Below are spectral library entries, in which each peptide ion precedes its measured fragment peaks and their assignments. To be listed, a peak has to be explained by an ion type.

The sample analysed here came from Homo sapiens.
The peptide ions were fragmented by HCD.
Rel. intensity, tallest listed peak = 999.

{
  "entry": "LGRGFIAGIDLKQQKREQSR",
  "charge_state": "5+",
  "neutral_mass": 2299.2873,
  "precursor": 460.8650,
  "peaks": [[120.081, 109, "F immonium"], [143.118, 415, "a2"], [175.119, 129, "y1"], [201.123, 101, "internal ID-CO"], [229.118, 107, "internal ID"], [286.140, 160, "internal GID"], [357.177, 108, "internal AGID"], [434.253, 647, "y10^3"], [466.255, 109, "y7^2"], [472.596, 457, "y11^3"], [503.309, 503, "a5"], [510.291, 232, "y12^3"], [521.283, 162, "y8-H2O^2"], [521.775, 200, "y8-NH3^2"], [529.298, 662, "y13^3"], [530.287, 828, "y8^2"], [531.302, 712, "b5"], [552.976, 723, "y14^3"], [594.334, 563, "y9^2"], [616.395, 221, "a6"], [644.387, 271, "b6"], [650.876, 608, "y10^2"], [699.383, 100, "y11-H2O^2"], [699.872, 167, "y11-NH3^2"], [708.388, 999, "y11^2"], [772.448, 120, "b8"]]
}
Chance of being right: 0.99

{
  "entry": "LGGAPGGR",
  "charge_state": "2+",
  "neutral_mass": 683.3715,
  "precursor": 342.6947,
  "peaks": [[143.119, 73, "a2"], [155.082, 14, "internal PG"], [158.093, 41, "y1-NH3"], [171.114, 201, "b2"], [175.120, 41, "y1"], [186.088, 25, "internal GGA"], [193.612, 132, "y4^2"], [212.105, 15, "internal PGG"], [228.135, 306, "b3"], [271.177, 170, "a4"], [272.137, 13, "y3-NH3"], [289.163, 45, "y3"], [299.173, 40, "b4"], [369.189, 132, "y4-NH3"], [386.216, 768, "y4"], [457.254, 54, "y5"], [514.276, 458, "y6"], [571.297, 999, "y7"]]
}
Chance of being right: 0.99

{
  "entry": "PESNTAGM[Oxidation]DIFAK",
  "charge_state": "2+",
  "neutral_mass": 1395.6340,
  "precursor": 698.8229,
  "peaks": [[120.081, 209, "F immonium"], [129.102, 290, "y1-H2O"], [130.086, 77, "y1-NH3"], [147.113, 351, "y1"], [199.108, 975, "a2"], [201.124, 85, "y2-NH3"], [218.150, 521, "y2"], [227.103, 999, "b2"], [229.118, 64, "internal DI"], [285.121, 143, "internal SNT-H2O"], [296.124, 56, "b3-H2O"], [303.129, 75, "internal SNT"], [314.133, 325, "b3"], [365.219, 587, "y3"], [428.180, 100, "b4"], [478.298, 399, "y4"], [511.212, 84, "b5-H2O"], [529.225, 100, "b5"], [577.265, 55, "y11-NH3^2"], [593.328, 97, "y5"], [666.824, 336, "precursor-CH4SO^2"], [689.818, 201, "precursor-H2O^2"], [733.386, 287, "y7-CH4SO"], [797.388, 567, "y7"], [804.427, 376, "y8-CH4SO"], [868.424, 587, "y8"], [905.471, 184, "y9-CH4SO"], [919.352, 217, "b9"], [969.472, 225, "y9"], [1019.511, 84, "y10-CH4SO"], [1032.432, 77, "b10"], [1106.547, 495, "y11-CH4SO"], [1153.517, 77, "y11-NH3"], [1170.551, 754, "y11"], [1299.597, 185, "y12"]]
}
Chance of being right: 0.99

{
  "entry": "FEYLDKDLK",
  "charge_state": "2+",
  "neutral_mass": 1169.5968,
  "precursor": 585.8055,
  "peaks": [[120.081, 822, "F immonium"], [129.103, 999, "y1-H2O"], [130.086, 102, "y1-NH3"], [136.076, 342, "Y immonium"], [147.113, 351, "y1"], [242.187, 221, "y2-H2O"], [249.124, 533, "a2"], [260.197, 819, "y2"], [277.118, 535, "b2"], [357.212, 85, "y3-H2O"], [375.228, 61, "y3"], [392.183, 52, "internal YLD"], [447.757, 66, "y7^2"], [503.322, 56, "y4"], [618.351, 113, "y5"], [731.420, 84, "y6"], [894.496, 358, "y7"], [911.414, 416, "b7"]]
}
Chance of being right: 0.99